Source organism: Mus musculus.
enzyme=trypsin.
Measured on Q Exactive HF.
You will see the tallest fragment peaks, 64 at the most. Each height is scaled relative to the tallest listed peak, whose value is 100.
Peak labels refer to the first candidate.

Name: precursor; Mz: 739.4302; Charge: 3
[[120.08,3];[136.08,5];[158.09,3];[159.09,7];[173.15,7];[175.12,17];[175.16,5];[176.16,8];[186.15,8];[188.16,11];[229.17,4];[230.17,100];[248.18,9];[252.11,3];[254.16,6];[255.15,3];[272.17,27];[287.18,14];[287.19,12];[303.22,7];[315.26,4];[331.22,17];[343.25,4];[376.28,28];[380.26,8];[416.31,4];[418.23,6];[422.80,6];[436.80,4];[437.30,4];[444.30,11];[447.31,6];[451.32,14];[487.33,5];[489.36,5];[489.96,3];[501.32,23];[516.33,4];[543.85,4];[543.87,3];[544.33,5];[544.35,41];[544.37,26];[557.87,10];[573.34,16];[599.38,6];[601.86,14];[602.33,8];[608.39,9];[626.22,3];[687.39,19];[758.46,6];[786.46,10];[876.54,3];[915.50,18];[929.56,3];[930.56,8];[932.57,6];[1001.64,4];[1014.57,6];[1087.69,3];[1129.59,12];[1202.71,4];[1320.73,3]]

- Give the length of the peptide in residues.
  The peptide has 14 residues.

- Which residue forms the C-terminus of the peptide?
  Lysine [K].

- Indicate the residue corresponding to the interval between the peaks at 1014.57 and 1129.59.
  The gap comes to 115.02. The residue that fits is asparagine (N) with deamidation, residue mass 115.03.

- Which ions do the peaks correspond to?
  - y1 +K(tmt), 376.28
- y2 +A, 447.31
- y3 +P, 544.37
- y4²⁺ +K(tmt), 451.32
- y6 +GE, 1087.69
- y6²⁺, 544.35
- y7 +N(deam), 1202.71
- y7²⁺, 601.86
- b1 +(tmt)-T, 331.22
- b2 +L, 444.30
- b3 +E, 573.34
- b4 +N, 687.39
- b5 +V, 786.46
- b6 +E, 915.50
- b7 +V, 1014.57
- b8 +N(deam), 1129.59
- a1, 303.22
- a2, 416.31
- a5, 758.46
- internal-GEK(tmt), 544.33
- tag ion, 230.17

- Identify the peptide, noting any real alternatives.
  * (tmt)-TLENVEVN(deam)GEK(tmt)PAK(tmt) | 99%